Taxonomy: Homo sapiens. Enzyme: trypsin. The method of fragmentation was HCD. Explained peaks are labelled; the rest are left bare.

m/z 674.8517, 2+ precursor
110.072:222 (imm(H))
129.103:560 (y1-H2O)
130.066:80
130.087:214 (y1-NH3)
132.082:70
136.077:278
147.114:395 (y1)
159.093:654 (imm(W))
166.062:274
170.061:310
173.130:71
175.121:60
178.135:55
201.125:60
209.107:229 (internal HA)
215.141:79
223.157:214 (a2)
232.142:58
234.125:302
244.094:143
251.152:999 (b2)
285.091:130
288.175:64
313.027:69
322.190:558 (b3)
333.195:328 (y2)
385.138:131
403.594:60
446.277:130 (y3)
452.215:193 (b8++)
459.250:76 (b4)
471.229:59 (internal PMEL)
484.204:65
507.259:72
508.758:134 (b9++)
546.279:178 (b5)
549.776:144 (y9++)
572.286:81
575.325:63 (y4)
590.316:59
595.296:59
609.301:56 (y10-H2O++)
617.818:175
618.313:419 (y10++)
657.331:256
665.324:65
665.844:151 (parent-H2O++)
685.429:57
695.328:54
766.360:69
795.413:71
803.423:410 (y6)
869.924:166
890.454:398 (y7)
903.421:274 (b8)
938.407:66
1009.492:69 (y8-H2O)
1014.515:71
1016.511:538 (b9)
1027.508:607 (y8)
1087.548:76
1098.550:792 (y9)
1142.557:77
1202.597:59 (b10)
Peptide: LHAHSPMELWK
Certainty: 0.99
Could also be: none close
Mods: none | Monoisotopic mass: 1347.6758 Da | Precursor error: +9.7 ppm | Explained intensity: 70% | Bonds covered: 9 of 10 | Protein match: Cytoplasmic dynein 2 light intermediate chain 1 (DYNC2LI1, Q8TCX1)